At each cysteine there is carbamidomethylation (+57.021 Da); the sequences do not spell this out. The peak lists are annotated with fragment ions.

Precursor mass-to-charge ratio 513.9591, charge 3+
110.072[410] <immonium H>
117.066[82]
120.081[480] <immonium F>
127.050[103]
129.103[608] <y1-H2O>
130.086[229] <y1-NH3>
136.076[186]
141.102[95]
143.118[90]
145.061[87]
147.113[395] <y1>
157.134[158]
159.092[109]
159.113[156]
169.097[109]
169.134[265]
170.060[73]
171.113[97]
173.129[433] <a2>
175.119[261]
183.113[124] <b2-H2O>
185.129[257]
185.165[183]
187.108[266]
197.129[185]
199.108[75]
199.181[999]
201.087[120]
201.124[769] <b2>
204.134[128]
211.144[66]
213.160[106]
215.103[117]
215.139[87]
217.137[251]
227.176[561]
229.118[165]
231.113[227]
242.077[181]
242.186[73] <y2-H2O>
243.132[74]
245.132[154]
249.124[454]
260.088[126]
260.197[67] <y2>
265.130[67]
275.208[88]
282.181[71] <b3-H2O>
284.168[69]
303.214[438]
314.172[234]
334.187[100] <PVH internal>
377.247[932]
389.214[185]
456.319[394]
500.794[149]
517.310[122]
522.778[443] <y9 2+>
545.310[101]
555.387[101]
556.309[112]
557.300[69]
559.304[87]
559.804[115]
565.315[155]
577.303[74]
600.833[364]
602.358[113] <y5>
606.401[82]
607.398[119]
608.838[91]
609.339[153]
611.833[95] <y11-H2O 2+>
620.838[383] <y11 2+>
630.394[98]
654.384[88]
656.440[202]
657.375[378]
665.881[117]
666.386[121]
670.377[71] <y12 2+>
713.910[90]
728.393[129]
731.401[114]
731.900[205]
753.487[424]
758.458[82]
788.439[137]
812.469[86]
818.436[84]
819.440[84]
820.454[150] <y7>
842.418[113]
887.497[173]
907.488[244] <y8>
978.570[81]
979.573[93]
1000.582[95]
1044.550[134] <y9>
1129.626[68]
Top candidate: ISVPVHSFAS(+27.99)LNIK
Estimated confidence: probable
Monoisotopic mass: 1538.8457 Da | Matched intensity: 28% | Protein: Peripherin (PRPH, P41219) | Position in protein: 407-420 | Organism: Homo sapiens | Residues whose order the peaks leave open: I1-S2, P4-V5, F8-A9, S10-N12

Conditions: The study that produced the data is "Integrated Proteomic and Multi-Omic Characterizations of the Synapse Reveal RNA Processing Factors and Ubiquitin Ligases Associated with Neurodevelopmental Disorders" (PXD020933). Species listed for the study: Homo sapiens and Mus musculus. Sample conditions: strain: hiPSC-derived induced neurons; material: induced neurons; time: 3 weeks; extract: postsynaptic density fraction. The proteins underwent trypsin digestion. Mass spectrometer: Q Exactive. Fragmentation method: HCD.